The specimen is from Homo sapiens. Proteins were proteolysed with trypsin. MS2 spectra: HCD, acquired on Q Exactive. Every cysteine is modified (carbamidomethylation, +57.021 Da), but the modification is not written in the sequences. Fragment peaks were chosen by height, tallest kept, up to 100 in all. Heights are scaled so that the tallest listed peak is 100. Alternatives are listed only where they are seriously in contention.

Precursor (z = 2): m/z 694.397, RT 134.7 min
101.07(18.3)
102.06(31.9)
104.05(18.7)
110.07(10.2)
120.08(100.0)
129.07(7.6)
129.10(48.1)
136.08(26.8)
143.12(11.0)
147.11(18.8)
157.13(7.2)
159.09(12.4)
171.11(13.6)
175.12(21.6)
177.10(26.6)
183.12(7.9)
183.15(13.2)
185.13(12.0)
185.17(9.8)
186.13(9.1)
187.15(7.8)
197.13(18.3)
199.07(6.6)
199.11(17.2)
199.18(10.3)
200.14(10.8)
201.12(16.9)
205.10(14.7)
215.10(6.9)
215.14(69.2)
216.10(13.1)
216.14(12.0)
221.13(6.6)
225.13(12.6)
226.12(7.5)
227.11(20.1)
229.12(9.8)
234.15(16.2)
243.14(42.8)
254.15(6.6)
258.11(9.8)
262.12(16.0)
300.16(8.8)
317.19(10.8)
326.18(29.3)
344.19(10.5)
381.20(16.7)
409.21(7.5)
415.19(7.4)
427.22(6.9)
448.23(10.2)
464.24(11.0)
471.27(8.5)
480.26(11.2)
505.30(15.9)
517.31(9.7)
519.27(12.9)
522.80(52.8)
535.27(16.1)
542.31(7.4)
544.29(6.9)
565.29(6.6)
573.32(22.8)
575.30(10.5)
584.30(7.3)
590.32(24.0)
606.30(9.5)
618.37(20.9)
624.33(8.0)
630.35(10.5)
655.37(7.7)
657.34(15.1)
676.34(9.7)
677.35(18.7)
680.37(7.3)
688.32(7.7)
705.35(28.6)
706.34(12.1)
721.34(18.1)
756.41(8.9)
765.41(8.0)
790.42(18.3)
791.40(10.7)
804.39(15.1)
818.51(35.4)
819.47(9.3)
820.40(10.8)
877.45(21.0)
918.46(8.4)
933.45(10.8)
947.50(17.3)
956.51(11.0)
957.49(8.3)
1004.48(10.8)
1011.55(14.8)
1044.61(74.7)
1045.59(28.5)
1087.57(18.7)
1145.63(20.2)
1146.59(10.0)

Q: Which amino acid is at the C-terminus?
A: Lysine, K.

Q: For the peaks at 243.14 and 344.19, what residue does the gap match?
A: Taking the difference yields 101.05, in agreement with threonine (T), residue mass 101.05.

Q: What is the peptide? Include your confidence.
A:
1. EITPESILSALSK | near certain

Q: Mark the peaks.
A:
102.06  a1
129.10  y1-H2O
147.11  y1
215.14  a2
225.13  b2-H2O
234.15  y2
243.14  b2
326.18  b3-H2O
344.19  b3
415.19  int. TPES
427.22  int. PESI
505.30  y5
522.80  y10^2+
573.32  y11^2+
618.37  y6
818.51  y8
1044.61  y10
1145.63  y11

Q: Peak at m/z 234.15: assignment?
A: m/z 234.15 = y2; the last 2 residues (SK), charge 1+.